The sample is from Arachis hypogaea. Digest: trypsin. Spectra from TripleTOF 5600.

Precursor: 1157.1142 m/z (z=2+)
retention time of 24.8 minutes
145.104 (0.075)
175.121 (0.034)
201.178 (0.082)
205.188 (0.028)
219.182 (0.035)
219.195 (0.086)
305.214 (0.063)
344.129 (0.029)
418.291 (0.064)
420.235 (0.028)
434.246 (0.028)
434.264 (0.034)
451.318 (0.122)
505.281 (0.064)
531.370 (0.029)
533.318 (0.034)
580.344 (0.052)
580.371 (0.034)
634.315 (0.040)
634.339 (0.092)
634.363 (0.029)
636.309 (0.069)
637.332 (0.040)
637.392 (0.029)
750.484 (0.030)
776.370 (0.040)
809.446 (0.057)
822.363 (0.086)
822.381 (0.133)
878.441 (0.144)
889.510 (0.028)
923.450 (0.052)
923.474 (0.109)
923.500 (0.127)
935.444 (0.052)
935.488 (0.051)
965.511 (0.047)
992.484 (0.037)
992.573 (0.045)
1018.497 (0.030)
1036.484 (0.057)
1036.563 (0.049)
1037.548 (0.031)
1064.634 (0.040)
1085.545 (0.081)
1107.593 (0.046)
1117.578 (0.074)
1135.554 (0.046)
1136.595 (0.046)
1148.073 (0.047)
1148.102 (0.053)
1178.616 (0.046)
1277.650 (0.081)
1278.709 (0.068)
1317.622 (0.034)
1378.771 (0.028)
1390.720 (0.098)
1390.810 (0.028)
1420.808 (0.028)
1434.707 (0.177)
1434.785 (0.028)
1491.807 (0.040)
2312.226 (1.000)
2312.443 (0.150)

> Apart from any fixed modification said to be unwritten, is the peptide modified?
Yes. Reportable: an iTRAQ 8-plex tag on the N-terminus and an iTRAQ 8-plex tag on K16.

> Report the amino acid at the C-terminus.
K = lysine.

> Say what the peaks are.
y1 (451.32), y2 (580.37), b3 (636.31), b5 (822.38), y5 (923.47), b6 (935.44), b7-H2O (1018.50), y6 (1036.56), y7 (1107.59), b8-H2O (1117.58), precursor-H2O++ (1148.10), y8 (1178.62), b10 (1277.65), y10 (1378.77), b11 (1390.72)

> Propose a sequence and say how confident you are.
[+304.2054]-ESDADITVAALPMDEK[+304.2054] [near certain]

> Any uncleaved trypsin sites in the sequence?
It has none.

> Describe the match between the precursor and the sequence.
The deviation from the calculated m/z of 1157.1088 is +4.6 ppm.